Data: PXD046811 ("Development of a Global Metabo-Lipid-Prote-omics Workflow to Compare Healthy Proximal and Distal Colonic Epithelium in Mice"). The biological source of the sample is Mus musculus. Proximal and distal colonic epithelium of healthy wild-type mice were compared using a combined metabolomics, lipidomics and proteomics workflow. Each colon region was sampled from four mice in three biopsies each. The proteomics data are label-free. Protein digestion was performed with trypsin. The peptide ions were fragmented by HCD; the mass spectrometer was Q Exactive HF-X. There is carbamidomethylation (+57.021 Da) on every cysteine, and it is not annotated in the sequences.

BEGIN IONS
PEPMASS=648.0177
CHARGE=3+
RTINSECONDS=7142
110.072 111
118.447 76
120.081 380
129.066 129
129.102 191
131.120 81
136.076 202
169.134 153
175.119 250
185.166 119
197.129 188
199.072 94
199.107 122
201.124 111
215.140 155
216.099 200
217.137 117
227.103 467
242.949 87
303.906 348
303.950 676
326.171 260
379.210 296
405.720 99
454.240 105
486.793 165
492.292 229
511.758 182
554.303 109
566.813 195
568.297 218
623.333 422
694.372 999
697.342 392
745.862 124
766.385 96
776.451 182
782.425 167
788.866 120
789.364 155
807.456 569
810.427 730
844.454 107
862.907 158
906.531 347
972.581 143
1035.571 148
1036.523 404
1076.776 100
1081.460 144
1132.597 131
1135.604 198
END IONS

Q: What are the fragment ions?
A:
  175.119 y1 +R
  379.210 y3 +GF
  492.292 y4 +L
  623.333 y5 +M
  694.372 y6 +A
  807.456 y7 +I
  906.531 y8 +V
  1035.571 y9 +E
  566.813 y10(2+) +P
  568.297 b4
  697.342 b5 +E
  810.427 b6 +L
  405.720 b6(2+)
  454.240 b7(2+) +P
  1036.523 b8 +E
  1135.604 b9 +V
  782.425 b13(2+)
  199.107 int. PE-CO
  227.103 int. PE
  326.171 int. PEV
  120.081 imm F

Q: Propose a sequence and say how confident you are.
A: WRQPELPEVIAMLGFR (confidence 99%)

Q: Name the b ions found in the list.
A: b4, b5, b6, b7, b8, b9 and b13.

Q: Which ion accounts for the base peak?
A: mz=694.372; ion=y6; description=the last 6 residues (AMLGFR), charge 1+